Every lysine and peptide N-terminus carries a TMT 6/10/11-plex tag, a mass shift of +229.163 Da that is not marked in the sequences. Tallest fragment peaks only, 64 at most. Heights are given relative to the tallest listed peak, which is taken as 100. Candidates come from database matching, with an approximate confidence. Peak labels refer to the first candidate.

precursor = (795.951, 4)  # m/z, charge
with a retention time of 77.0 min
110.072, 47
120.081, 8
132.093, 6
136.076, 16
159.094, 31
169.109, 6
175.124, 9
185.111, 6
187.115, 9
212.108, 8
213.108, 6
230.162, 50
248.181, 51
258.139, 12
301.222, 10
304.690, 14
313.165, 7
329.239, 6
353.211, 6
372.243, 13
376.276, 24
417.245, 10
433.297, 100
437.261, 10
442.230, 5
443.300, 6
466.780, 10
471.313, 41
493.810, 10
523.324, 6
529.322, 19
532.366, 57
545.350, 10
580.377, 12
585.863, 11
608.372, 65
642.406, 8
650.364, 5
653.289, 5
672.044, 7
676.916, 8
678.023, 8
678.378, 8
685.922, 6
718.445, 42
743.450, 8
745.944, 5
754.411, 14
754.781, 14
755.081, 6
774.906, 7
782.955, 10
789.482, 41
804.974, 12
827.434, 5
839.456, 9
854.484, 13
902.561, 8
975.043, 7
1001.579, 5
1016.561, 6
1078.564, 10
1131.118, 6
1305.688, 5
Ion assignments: 376.276 y1; 433.297 y2; 532.366 y3; 718.445 y4; 789.482 y5; 902.561 y6; 678.378 y24^4; 372.243 b2; 471.313 b3; 608.372 b4; 304.690 b4^2; 437.261 b7^2; 529.322 b9^2; 585.863 b10^2; 642.406 b11^2; 685.922 b12^2; 804.974 b14^2; 975.043 b18^2; 650.364 b18^3; 676.916 b12-18^2; 1016.561 b19-18^2; 1131.118 b21-18^2; 580.377 a4; 110.072 Imm-H; 159.094 Imm-W
Top hit: AAVHPPALAILSHTPDGATQTIAWVGK
Conf.: secure
PTMs: only the fixed ones
Formula: C140[13C]8H236N36[15N]2O39
Backbone bonds with an ion: 16 of 26
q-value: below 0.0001
Protein match: Aminopeptidase like 1 (NPEPL1, A0A3Q2I8G2)
Neutral mass: 3179.775 Da
Residues whose order the peaks leave open: A1-A2, P5-A7, L8-A9, H13-T14, P15-A18, T19-T21

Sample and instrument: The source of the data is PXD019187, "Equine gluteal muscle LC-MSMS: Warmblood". The sample under study is from Equus caballus. Snap-frozen gluteal muscle in RIPA buffer; FASP trypsin digest; C18 desalting; TMT10 labelling, pooled; OFFGEL fractionation into 12 fractions; EASY-nLC 1200 C18 nano-LC; Q Exactive HF-X, top 20 HCD. Recorded for this sample: strain: Warmblood; material: gluteus medius muscle; mixed groups: myofibrillar myopathy and control horses in one TMT10 set; extract: RIPA buffer protein extract, tryptic peptides. The proteins underwent trypsin digestion.